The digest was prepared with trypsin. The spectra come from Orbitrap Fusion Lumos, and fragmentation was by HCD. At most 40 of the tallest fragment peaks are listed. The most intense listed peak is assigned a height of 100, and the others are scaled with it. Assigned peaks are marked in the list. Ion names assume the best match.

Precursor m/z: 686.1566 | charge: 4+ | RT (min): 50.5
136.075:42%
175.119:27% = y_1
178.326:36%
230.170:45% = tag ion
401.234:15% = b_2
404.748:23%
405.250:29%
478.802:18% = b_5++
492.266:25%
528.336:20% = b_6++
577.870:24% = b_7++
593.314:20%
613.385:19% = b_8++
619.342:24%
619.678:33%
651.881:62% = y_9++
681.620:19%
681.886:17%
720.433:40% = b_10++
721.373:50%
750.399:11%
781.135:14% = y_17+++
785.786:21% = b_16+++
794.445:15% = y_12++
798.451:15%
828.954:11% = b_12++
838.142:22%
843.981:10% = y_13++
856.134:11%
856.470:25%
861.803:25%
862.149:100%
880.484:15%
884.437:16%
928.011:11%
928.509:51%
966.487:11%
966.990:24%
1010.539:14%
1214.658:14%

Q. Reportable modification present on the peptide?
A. Yes. Modification(s): a TMT 6/10/11-plex tag on the N-terminus, a TMT 6/10/11-plex tag on K5, carbamidomethylation on C11 and a TMT 6/10/11-plex tag on K14.

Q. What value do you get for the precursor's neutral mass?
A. Evaluating 4 × (m/z − 1.00728) gives 2740.597 Da.

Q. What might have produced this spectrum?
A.
1) [TMT6plex]-GNPTK[TMT6plex]VVAVDC[Carbamidomethyl]GIK[TMT6plex]NNVIR, 0.99

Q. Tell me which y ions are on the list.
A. y1, y9, y12, y13 and y17.

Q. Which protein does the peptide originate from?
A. Carbamoyl-phosphate synthase [ammonia], mitochondrial (CPS1, P31327), residues 215 to 233.

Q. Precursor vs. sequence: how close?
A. Calculated m/z: 686.1570; error: -0.6 ppm.

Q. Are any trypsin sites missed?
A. 2, C-terminal to K5 and K14.